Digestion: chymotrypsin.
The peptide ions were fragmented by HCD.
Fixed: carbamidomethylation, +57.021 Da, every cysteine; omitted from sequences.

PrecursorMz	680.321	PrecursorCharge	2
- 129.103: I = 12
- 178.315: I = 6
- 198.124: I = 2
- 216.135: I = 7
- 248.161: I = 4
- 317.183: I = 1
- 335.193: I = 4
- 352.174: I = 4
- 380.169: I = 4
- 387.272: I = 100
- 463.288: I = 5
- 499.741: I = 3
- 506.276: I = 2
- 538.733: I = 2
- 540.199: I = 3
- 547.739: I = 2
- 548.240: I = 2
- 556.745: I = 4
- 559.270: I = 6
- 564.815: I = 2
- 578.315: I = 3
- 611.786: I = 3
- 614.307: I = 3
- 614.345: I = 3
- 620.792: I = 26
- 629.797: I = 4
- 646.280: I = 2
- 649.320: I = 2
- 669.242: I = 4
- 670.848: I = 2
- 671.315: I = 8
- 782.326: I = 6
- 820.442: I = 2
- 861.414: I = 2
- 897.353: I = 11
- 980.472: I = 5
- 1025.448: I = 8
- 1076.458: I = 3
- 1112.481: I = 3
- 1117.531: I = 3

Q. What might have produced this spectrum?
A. GGQHCEIDKSKT
Probability correct: 99%

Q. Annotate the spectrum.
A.
248.161,y_2 +KT
335.193,y_3 +S
463.288,y_4 +K
578.315,y_5 +D
820.442,y_7 +EI
980.472,y_8 +C
1117.531,y_9 +H
559.270,y_9^2
380.169,b_4
540.199,b_5 +C
669.242,b_6 +E
782.326,b_7 +I
897.353,b_8 +D
1025.448,b_9 +K
1112.481,b_10 +S
556.745,b_10^2
620.792,b_11^2 +K
317.183,y_3-H2O
547.739,b_10-H2O^2
611.786,b_11-H2O^2
352.174,a_4
671.315,parent-H2O^2
198.124,int. KS-H2O
216.135,int. KS
548.240,b_10-H2O^2+i

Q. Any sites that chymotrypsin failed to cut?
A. The peptide contains none.